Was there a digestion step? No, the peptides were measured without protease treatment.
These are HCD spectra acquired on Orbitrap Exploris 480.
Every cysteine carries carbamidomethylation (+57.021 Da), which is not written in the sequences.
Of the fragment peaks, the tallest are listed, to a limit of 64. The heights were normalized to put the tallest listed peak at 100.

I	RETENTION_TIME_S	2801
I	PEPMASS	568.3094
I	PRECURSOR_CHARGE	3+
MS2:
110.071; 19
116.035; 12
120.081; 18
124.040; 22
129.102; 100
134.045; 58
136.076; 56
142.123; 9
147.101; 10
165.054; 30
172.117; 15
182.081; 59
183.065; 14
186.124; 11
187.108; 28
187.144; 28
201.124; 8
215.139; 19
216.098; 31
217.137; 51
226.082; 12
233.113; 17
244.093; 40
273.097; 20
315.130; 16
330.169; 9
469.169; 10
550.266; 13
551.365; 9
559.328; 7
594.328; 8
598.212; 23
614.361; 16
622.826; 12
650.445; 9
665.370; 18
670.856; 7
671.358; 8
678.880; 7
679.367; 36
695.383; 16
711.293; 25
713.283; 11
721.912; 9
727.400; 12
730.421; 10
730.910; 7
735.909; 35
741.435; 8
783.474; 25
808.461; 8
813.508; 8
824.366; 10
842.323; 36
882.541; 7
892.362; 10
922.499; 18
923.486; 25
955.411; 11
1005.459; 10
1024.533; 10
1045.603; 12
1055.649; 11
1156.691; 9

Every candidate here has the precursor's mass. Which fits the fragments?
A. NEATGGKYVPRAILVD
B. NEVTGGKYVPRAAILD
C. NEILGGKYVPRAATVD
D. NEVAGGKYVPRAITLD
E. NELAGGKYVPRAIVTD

A.

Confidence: high
Peak annotations: y1-H2O at 116.04, y1 at 134.05, immonium Y at 136.08, a2 at 216.10, b2-H2O at 226.08, y2 at 233.11, b2 at 244.09, b3 at 315.13, PRAIL internal at 551.37, b12^2 at 622.83, b13-NH3^2 at 670.86, b13-NH3^2 isotope at 671.36, b13^2 at 679.37, y14-NH3^2 at 721.91, b14-NH3^2 at 727.40, y14^2 at 730.42, b14^2 at 735.91, y7 at 783.47, y8 at 882.54, y9 at 1045.60